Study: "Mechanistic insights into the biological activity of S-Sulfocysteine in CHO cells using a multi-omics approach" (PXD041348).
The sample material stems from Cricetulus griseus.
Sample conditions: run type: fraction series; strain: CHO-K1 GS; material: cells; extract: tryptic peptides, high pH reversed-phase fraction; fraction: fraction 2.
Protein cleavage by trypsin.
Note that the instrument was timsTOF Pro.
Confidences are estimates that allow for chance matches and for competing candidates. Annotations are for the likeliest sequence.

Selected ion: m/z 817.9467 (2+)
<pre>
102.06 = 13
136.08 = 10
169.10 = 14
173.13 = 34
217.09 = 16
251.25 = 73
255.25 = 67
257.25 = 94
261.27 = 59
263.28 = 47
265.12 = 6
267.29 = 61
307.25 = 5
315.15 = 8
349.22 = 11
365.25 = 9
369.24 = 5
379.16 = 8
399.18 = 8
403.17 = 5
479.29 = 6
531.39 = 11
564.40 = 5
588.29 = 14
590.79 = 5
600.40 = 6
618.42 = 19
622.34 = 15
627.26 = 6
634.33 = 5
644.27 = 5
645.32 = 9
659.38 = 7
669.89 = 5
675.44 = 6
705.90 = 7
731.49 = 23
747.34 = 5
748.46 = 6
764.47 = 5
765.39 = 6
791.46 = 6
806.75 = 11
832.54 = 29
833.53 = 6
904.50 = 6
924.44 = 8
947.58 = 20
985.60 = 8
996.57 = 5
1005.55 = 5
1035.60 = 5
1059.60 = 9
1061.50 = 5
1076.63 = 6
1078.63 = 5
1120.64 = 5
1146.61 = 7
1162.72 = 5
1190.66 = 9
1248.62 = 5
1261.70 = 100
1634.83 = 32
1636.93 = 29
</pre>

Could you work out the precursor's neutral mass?
The m/z less the proton mass (1.00728), all multiplied by 2, is 1633.879 Da.

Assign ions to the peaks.
  1261.70 b9
  832.54 b5
  731.49 b4
  947.58 b6
  618.42 b3
  102.06 imm. E
  531.39 b2
  1190.66 b8
  1076.63 b7
  600.40 b3-H2O

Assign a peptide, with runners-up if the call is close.
[TMTpro]-LISLTDENALAGN
Certainty: 99%